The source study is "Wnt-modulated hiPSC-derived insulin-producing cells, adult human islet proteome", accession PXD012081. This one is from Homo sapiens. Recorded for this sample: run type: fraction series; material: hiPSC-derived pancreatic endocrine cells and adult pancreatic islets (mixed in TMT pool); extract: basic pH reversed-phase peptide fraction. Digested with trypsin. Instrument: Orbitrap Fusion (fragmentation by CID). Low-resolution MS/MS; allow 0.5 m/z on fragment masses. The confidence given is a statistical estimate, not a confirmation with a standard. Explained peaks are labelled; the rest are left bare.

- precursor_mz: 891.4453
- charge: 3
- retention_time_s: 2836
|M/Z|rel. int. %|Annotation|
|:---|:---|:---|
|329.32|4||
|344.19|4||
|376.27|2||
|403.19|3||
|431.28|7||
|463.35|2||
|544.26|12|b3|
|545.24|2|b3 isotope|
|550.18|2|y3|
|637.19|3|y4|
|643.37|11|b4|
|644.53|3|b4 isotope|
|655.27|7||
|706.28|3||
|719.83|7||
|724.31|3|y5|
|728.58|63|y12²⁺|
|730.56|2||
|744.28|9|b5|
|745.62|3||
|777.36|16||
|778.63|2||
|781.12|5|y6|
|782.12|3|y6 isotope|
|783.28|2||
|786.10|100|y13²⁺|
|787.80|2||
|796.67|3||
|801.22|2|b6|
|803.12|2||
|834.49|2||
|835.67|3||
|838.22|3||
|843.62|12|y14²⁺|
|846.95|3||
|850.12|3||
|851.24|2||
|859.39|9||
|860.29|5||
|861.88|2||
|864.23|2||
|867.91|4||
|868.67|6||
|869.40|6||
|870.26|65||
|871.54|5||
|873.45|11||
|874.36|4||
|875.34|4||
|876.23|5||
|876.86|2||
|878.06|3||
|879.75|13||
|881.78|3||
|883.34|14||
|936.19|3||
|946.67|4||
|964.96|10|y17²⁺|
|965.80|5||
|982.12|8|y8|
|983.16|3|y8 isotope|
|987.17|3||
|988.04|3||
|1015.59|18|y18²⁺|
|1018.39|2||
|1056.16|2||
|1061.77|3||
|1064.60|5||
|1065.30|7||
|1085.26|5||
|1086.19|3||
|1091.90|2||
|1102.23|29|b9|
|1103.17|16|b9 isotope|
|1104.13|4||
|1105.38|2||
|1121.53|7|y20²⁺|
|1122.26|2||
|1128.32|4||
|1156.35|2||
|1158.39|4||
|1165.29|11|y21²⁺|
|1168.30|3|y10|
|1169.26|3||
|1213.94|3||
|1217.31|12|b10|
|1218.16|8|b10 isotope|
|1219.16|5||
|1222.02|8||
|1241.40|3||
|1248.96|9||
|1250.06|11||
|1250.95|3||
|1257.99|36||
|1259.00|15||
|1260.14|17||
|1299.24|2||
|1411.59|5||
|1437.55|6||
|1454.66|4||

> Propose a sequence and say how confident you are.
{"(tmt)-NSLVTGGEDDRMSVNSGSSSSK(tmt)": "99%"}

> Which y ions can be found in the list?
y3, y4, y5, y6, y8, y10, y12, y13, y14, y17, y18, y20 and y21.

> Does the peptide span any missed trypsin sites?
Missed after R11; count 1.

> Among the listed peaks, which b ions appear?
b3, b4, b5, b6, b9 and b10.